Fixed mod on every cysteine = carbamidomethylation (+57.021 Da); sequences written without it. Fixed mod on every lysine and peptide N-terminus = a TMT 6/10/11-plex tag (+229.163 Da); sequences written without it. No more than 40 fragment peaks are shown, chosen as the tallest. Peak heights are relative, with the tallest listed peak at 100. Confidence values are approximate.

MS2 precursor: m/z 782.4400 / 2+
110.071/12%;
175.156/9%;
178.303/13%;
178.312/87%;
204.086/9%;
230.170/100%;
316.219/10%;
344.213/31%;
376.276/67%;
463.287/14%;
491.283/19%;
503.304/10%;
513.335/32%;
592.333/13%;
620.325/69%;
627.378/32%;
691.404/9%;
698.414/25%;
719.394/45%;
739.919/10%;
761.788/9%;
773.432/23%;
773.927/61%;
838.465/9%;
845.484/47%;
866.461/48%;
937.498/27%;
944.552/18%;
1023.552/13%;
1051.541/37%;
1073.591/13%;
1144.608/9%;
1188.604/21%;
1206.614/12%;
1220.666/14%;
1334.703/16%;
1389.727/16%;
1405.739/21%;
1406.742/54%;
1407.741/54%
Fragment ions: 376.276 -> y1 +K, 513.335 -> y2 +H, 627.378 -> y3 +N, 698.414 -> y4 +A, 845.484 -> y5 +F, 944.552 -> y6 +V, 1073.591 -> y7 +E, 1220.666 -> y8 +F, 344.213 -> b1 +N, 491.283 -> b2 +F, 620.325 -> b3 +E, 719.394 -> b4 +V, 866.461 -> b5 +F, 937.498 -> b6 +A, 1051.541 -> b7 +N, 1188.604 -> b8 +H, 316.219 -> a1, 463.287 -> a2, 592.333 -> a3, 838.465 -> a5, 1023.552 -> a7, 773.432 -> p-H2O++, 773.927 -> p-NH3++, 110.071 -> immonium H, 230.170 -> intact tag
Sequence: NFEVFANHK (prob. 0.99)
Elemental formula: C67[13C]8H112N16[15N]2O18 | Order not shown by the fragments: none

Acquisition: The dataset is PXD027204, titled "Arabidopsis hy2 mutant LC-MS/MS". Sample source (organism): Arabidopsis thaliana. Sample details: strain: Col-4; material: seedlings; genotype: wild type; medium: half-strength Murashige and Skoog, 1% sucrose, agar; fraction: 5. Digestion enzyme: trypsin. The peptide ions were fragmented by HCD; the mass spectrometer was Orbitrap Fusion Lumos.